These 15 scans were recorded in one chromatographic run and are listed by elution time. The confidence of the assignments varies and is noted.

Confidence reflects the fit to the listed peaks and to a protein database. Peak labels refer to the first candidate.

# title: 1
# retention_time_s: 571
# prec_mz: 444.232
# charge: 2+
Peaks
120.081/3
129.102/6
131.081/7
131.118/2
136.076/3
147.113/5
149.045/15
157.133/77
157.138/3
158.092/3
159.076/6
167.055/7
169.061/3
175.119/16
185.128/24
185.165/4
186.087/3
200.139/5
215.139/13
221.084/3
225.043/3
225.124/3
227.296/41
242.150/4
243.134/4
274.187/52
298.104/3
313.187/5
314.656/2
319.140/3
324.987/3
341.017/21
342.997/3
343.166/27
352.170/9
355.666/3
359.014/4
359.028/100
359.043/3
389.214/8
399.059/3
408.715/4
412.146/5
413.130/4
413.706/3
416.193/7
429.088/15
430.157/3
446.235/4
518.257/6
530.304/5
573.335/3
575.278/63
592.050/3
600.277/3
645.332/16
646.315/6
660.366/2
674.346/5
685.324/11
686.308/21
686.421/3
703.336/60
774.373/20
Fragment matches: 175.119 y1, 274.187 y2, 389.214 y3, 518.257 y4, 575.278 y5, 703.336 y6, 352.170 y6++, 408.715 y7++, 185.128 b2, 313.187 b3, 158.092 y1-NH3, 685.324 y6-H2O, 686.308 y6-NH3, 343.166 y6-H2O++, 157.133 a2, 186.087 internal-QG, 242.150 internal-LQ, 430.157 internal-QGED
Proposed peptide: ALQGEDVR
How sure: confident
Protein match: cGMP-dependent protein kinase 1 (PRKG1, Q13976) | Taxon: Homo sapiens

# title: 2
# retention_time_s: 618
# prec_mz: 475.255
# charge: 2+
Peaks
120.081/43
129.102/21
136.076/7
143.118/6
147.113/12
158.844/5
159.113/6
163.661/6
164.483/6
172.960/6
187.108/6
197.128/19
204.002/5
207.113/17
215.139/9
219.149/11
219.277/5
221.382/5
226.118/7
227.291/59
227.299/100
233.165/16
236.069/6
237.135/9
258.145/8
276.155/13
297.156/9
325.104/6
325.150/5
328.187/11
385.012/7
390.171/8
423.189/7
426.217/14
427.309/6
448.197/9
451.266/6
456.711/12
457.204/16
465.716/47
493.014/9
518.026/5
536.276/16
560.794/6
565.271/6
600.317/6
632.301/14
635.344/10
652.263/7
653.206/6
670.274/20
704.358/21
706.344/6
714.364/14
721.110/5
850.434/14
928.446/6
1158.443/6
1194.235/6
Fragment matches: 147.113 y1, 276.155 y2, 423.189 y3, 536.276 y4, 635.344 y5, 850.434 y7, 187.108 b2, 129.102 y1-H2O, 258.145 y2-H2O, 297.156 b3-H2O, 159.113 a2
Proposed peptide: VSQVIM(ox)EK
How sure: probable
Protein match: PC4 and SFRS1-interacting protein (PSIP1, O75475) | Taxon: Homo sapiens

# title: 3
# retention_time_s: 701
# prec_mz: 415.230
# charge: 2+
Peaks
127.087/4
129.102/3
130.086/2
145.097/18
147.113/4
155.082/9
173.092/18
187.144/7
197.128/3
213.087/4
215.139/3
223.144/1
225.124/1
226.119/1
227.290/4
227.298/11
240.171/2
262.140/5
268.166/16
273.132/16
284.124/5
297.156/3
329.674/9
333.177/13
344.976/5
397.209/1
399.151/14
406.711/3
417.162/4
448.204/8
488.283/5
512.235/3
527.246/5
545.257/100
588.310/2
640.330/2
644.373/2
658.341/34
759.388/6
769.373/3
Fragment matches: 488.283 y4, 644.373 y6, 406.711 prec-NH3++
Proposed peptide: ANGVLEAR
How sure: probable
Protein match: Choline transporter-like protein 2 (SLC44A2, Q8IWA5) | Taxon: Homo sapiens
Probable second peptide in the scan: ATLPDADK [z=2] - 147.113 y1, 173.092 b2, 262.140 y2, 333.177 y3, 448.204 y4, 545.257 y5, 658.341 y6, 759.388 y7

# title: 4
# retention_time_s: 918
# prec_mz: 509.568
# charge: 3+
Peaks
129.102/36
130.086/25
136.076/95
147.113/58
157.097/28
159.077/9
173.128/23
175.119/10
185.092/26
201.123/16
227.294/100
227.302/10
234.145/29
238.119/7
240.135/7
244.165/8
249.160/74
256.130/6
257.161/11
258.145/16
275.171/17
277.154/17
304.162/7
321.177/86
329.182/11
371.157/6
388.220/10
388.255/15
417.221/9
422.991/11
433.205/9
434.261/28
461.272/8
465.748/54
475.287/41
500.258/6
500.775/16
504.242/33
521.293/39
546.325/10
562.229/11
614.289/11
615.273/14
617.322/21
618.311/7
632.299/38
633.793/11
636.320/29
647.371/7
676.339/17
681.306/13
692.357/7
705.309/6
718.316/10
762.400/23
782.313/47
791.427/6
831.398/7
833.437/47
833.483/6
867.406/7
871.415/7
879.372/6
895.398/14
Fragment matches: 175.119 y1, 304.162 y2, 433.205 y3, 504.242 y4, 632.299 y5, 562.229 b4, 782.313 b6, 895.398 b7, 614.289 y5-H2O, 615.273 y5-NH3, 718.316 b6-CH4SO, 831.398 b7-CH4SO, 867.406 a7, 136.076 Imm-Y
Proposed peptide: M(ox)REEYGIQAEER
How sure: confident
Protein match: Synemin (SYNM, O15061) | Taxon: Homo sapiens

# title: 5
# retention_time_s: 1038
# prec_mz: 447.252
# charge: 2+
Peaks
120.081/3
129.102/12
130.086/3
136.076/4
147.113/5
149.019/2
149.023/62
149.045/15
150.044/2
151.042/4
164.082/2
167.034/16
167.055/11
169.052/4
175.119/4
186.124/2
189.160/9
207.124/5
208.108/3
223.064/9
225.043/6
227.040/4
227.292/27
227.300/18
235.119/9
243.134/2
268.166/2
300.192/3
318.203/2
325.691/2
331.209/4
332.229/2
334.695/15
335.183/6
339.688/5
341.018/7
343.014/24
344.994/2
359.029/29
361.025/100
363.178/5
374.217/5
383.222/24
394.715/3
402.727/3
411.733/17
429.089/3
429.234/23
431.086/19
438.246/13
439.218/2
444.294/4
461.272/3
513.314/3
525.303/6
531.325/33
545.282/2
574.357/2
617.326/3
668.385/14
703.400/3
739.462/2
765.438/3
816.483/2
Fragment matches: 175.119 y1, 531.325 y5, 235.119 b2, 363.178 b3, 513.314 y5-H2O, 207.124 a2, 335.183 a3, 438.246 prec-H2O++
Proposed peptide: HPQVSLGR
How sure: likely
Probable second peptide in the scan: KEPAVLELEGKK [z=3] - 147.113 y1, 332.229 y3, 461.272 y4, 525.303 b5, 574.357 y5, 703.400 y6, 816.483 y7

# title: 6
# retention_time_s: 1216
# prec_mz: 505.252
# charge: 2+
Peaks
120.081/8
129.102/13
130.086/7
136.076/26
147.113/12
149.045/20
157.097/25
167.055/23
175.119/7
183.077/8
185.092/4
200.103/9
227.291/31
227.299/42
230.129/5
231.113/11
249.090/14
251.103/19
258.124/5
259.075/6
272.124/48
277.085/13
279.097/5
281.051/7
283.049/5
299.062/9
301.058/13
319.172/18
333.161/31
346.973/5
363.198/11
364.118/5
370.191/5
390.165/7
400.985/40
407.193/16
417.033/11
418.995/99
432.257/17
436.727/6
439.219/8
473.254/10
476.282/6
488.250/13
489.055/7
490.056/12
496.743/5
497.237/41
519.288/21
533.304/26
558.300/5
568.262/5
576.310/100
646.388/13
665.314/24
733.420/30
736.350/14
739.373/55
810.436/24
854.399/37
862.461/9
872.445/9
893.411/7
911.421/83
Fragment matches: 175.119 y1, 363.198 y3, 476.282 y4, 533.304 y5, 646.388 y6, 733.420 y7, 862.461 y8, 277.085 b2, 364.118 b3, 230.129 y4-NH3++, 259.075 b2-H2O, 249.090 a2, 473.254 prec-CH4SO++, 496.743 prec-NH3++
Proposed peptide: M(ox)ESLGITSR
How sure: probable
Protein match: Complement component C8 alpha chain (C8A, P07357) | Taxon: Homo sapiens

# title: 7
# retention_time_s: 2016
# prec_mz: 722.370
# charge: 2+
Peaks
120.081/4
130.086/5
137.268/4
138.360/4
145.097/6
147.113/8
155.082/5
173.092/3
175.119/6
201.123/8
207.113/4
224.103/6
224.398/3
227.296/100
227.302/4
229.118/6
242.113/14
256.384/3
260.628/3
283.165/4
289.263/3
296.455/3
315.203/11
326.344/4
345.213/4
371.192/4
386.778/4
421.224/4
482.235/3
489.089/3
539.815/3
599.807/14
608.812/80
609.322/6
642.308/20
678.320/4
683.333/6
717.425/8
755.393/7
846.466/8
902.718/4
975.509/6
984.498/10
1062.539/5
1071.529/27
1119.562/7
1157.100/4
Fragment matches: 147.113 y1, 315.203 y3, 642.308 y6, 755.393 y7, 984.498 y9, 1071.529 y10, 173.092 b2, 130.086 y1-NH3, 201.123 y2-NH3, 155.082 b2-H2O, 242.113 b3-H2O, 145.097 a2
Proposed peptide: ATSISTQLPDDPAK
How sure: confident
Protein match: Dynactin subunit 4 (DCTN4, Q9UJW0) | Taxon: Homo sapiens
Probable second peptide in the scan: LDPGSEETQTLVR [z=2] - 175.119 y1, 229.118 b2, 717.425 y6, 846.466 y7, 975.509 y8, 1062.539 y9, 1119.562 y10

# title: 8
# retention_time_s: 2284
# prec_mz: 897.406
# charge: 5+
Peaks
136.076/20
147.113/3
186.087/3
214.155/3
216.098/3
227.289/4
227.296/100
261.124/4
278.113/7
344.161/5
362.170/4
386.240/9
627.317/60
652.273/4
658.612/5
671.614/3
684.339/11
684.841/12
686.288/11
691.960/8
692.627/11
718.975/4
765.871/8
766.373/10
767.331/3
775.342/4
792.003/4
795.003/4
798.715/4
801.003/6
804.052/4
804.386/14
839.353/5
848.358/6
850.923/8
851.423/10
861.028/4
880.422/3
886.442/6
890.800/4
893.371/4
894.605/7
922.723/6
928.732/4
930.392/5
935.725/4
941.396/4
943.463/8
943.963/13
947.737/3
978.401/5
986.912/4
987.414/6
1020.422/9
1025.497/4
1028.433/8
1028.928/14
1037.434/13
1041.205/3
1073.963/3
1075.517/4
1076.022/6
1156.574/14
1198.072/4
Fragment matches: 147.113 y1, 386.240 y4, 1156.574 y11, 627.317 y12++, 684.339 y13++, 765.871 y14++, 850.923 y16++, 886.442 y17++, 943.463 y18++, 1075.517 y20++, 804.052 y22+++, 848.358 b14++, 986.912 b16++, 1037.434 b17++, 691.960 b17+++, 839.353 b14-H2O++, 978.401 b16-NH3++, 1028.433 b17-H2O++, 1028.928 b17-NH3++, 214.155 a2, 344.161 internal-TPY-H2O, 362.170 internal-TPY, 136.076 Imm-Y, 684.841 y13++ M+1, 766.373 y14++ M+1, 851.423 y16++ M+1, 943.963 y18++ M+1, 987.414 b16++ M+1, 1076.022 y20++ M+1
Proposed peptide: QIHM(ox)VHKPDDDTDM(ox)YNTPYTYNAGLYNPPYSAQSHPAAK
How sure: probable
Protein match: Sorbin and SH3 domain-containing protein 2 (SORBS2, O94875) | Taxon: Homo sapiens

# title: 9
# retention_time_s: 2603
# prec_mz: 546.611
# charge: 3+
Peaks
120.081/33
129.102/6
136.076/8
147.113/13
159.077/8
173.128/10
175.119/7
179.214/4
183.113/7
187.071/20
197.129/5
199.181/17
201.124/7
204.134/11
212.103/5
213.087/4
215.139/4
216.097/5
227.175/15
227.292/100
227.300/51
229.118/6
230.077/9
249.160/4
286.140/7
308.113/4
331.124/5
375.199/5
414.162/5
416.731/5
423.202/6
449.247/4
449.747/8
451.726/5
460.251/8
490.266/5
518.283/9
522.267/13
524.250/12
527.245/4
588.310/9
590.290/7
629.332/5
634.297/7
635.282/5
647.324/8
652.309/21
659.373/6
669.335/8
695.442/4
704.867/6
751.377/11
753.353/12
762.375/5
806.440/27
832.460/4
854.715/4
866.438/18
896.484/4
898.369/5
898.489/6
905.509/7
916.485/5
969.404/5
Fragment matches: 175.119 y1, 423.202 y3, 212.103 y3++, 524.250 y4, 652.309 y5, 751.377 y6, 230.077 b2, 331.124 b3, 460.251 y4-CH4SO, 588.310 y5-CH4SO, 634.297 y5-H2O, 635.282 y5-NH3, 916.485 y8-CH4SO, 414.162 b4-H2O, 527.245 b5-H2O
Proposed peptide: DNTTLLTQVQTTM(ox)R
How sure: confident
Protein match: Dynactin subunit 2 (DCTN2, Q13561) | Taxon: Homo sapiens

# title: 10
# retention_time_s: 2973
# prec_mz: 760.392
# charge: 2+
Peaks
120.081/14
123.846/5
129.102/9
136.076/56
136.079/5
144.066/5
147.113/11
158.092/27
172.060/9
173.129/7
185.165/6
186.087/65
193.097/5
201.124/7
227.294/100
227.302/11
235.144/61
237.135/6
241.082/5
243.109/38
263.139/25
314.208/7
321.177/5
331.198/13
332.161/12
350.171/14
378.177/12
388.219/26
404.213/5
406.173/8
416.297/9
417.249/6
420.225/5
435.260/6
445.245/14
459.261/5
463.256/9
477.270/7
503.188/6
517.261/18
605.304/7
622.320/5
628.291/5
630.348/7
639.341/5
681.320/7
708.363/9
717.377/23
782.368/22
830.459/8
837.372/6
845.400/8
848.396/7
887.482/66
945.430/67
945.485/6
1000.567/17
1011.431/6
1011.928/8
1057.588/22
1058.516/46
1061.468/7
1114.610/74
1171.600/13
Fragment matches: 147.113 y1, 331.198 y3, 388.219 y4, 517.261 y5, 630.348 y6, 717.377 y7, 830.459 y8, 887.482 y9, 1000.567 y10, 1057.588 y11, 1114.610 y12, 639.341 y13++, 186.087 b2, 243.109 b3, 406.173 b4, 129.102 y1-H2O, 503.188 b6-NH3, 158.092 a2, 378.177 a4, 173.129 internal-LS-CO, 201.124 internal-LS, 314.208 internal-LSI, 136.076 Imm-Y
Proposed peptide: NAGYGGLGLSIEGPSK
How sure: confident
Protein match: Filamin-C (FLNC, Q14315) | Taxon: Homo sapiens

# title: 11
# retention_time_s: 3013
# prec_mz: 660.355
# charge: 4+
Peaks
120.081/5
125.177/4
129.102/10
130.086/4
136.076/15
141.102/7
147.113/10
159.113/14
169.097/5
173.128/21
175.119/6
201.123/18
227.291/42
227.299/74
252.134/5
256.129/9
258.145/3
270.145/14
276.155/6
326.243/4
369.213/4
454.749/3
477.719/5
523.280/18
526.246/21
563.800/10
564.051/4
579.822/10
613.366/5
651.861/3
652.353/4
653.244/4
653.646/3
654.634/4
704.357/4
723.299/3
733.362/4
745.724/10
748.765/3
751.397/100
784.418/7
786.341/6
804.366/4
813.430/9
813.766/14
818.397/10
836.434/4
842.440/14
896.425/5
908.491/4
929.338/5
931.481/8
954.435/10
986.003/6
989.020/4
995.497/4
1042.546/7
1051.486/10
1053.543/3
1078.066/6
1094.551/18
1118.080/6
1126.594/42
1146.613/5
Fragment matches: 147.113 y1, 276.155 y2, 704.357 y6, 818.397 y7, 931.481 y8, 1094.551 y9, 986.003 y16++, 1042.546 y17++, 1078.066 y18++, 1126.594 y19++, 751.397 y19+++, 784.418 y20+++, 813.430 y21+++, 842.440 y22+++, 201.123 b2, 129.102 y1-H2O, 130.086 y1-NH3, 258.145 y2-H2O, 1118.080 y19-NH3++, 270.145 b3-H2O, 369.213 b4-H2O, 173.128 a2, 141.102 internal-PA-CO, 169.097 internal-PA, 136.076 Imm-Y, 813.766 y21+++ M+1
Proposed peptide: ISSVPAINNRLEHLYLNNNSIEK
How sure: confident
Protein match: Prolargin (PRELP, P51888) | Taxon: Homo sapiens
Probable second peptide in the scan: M(ox)LYDM(ox)ENPPADEYFGR [z=3] - 175.119 y1, 786.341 y6, 929.338 b7, 954.435 y8, 1051.486 y9

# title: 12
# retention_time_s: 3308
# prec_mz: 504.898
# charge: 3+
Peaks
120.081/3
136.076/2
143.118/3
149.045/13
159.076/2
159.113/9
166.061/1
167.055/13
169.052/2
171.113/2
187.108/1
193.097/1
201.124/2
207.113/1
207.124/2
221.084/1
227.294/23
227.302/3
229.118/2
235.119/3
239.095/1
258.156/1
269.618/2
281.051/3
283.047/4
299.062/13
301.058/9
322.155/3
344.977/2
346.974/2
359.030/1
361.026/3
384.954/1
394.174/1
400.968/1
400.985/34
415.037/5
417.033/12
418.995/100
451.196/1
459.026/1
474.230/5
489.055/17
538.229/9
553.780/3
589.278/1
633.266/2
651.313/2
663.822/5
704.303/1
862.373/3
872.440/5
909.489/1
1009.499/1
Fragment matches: 322.155 y2, 451.196 y3, 538.229 y4, 269.618 y4++, 651.313 y5, 589.278 b5, 704.303 b6, 862.373 b8, 258.156 y2-CH4SO, 474.230 y4-CH4SO, 120.081 Imm-F
Proposed peptide: APSWFDTGLSEM(ox)R
How sure: probable
Protein match: Alpha-crystallin B chain (CRYAB, P02511) | Taxon: Homo sapiens

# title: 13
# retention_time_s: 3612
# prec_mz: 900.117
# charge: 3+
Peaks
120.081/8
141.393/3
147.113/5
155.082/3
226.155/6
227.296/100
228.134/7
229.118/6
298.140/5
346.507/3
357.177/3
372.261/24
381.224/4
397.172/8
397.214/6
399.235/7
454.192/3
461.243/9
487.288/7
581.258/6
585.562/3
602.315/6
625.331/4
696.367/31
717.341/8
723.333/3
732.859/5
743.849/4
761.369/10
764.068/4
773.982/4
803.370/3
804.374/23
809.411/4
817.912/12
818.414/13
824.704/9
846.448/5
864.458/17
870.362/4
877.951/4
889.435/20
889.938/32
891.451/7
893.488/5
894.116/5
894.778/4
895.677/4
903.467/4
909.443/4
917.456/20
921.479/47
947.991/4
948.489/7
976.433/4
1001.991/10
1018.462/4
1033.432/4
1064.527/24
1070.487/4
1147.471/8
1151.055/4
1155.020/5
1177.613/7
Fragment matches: 147.113 y1, 372.261 y3, 487.288 y4, 602.315 y5, 717.341 y6, 804.374 y7, 917.456 y8, 1064.527 y9, 1177.613 y10, 889.435 y16++, 1001.991 y19++, 399.235 b3, 625.331 b5, 696.367 b6, 397.214 b7++, 864.458 b8, 921.479 b9, 461.243 b9++, 732.859 b14++, 761.369 b15++, 817.912 b16++, 891.451 b17++, 947.991 b18++, 381.224 b3-H2O, 846.448 b8-H2O, 903.467 b9-H2O, 893.488 a9, 894.116 prec-H2O+++, 155.082 internal-GP, 226.155 internal-PK, 298.140 internal-PEA, 397.172 internal-PPSD, 120.081 Imm-F, 818.414 b16++ M+1, 889.938 y16++ M+1, 948.489 b18++ M+1
Proposed peptide: ERIPEAPAGPPSDFGLFLSDDDPKK
How sure: confident
Protein match: Talin-1 (TLN1, Q9Y490) | Taxon: Homo sapiens
Probable second peptide in the scan: LNLEAINYM(ox)AADGDFK [z=2] - 228.134 b2, 581.258 y5, 723.333 y7, 870.362 y8, 1033.432 y9, 1147.471 y10

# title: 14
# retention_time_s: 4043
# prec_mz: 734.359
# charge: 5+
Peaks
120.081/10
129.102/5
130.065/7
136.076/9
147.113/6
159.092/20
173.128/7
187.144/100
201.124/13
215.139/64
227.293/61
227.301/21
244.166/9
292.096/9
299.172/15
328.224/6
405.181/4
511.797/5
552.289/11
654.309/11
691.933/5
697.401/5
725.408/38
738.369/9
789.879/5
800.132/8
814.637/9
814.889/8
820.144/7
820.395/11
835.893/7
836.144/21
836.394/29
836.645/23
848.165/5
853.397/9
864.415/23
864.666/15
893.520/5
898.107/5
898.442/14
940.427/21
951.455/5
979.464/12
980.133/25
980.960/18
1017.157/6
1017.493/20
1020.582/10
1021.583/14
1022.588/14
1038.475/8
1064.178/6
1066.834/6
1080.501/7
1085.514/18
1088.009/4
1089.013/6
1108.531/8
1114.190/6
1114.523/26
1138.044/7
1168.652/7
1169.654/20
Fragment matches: 147.113 y1, 244.166 y2, 552.289 y5, 738.369 y6, 853.397 y7, 940.427 y8, 980.960 y16++, 654.309 y16+++, 1038.475 y17++, 1088.009 y18++, 898.107 y23+++, 979.464 y25+++, 1017.157 y26+++, 1114.190 y29+++, 215.139 b2, 328.224 b3, 129.102 y1-H2O, 187.144 a2, 292.096 internal-SGM(ox), 405.181 internal-ISGM(ox), 136.076 Imm-Y, 159.092 Imm-W, 898.442 y23+++ M+1, 1017.493 y26+++ M+1
Proposed peptide: TLISGM(ox)IDEPHAIVVDPLRGTM(ox)YWSDWGNHPK
How sure: probable
Protein match: Prolow-density lipoprotein receptor-related protein 1 (LRP1, Q07954) | Taxon: Homo sapiens
Probable second peptide in the scan: LREQLGPVTQEFWDNLEK [z=3] - 697.401 b6, 893.520 b8, 951.455 y7, 1080.501 y8

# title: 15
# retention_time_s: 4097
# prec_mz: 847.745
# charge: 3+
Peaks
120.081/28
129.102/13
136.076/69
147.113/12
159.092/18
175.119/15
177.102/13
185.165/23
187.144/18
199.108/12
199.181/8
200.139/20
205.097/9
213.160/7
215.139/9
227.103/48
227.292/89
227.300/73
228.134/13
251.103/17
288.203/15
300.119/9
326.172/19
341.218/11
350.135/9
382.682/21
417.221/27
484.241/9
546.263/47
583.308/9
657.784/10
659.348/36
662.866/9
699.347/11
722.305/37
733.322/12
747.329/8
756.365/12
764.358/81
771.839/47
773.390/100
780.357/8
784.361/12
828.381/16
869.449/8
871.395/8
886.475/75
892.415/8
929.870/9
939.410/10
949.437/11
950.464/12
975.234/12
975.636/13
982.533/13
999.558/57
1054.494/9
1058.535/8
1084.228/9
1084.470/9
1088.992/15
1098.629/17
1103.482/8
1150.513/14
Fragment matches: 175.119 y1, 417.221 y3, 546.263 y4, 659.348 y5, 773.390 y6, 886.475 y7, 999.558 y8, 1098.629 y9, 662.866 y11++, 350.135 b3, 699.347 b6, 756.365 b7, 871.395 b8, 657.784 b13++, 722.305 b14++, 771.839 b15++, 828.381 b16++, 869.449 y7-NH3, 982.533 y8-NH3, 1084.470 b11-H2O, 1054.494 b20-NH3++, 251.103 a2, 185.165 internal-VL-CO, 199.108 internal-PE-CO, 200.139 internal-LN-CO, 213.160 internal-VL, 227.103 internal-PE, 228.134 internal-LN, 300.119 internal-SDP, 326.172 internal-PEV, 341.218 internal-LLN, 136.076 Imm-Y
Proposed peptide: DYALHVGDGSSDPEVLLNIENQR
How sure: confident
Protein match: Supervillin (SVIL, O95425) | Taxon: Homo sapiens

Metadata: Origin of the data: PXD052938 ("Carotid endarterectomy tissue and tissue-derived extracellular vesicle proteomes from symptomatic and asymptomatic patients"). Material from Homo sapiens was analysed. The proteins were cleaved with trypsin. The mass spectrometer used was Orbitrap Exploris 480, with HCD as the fragmentation method.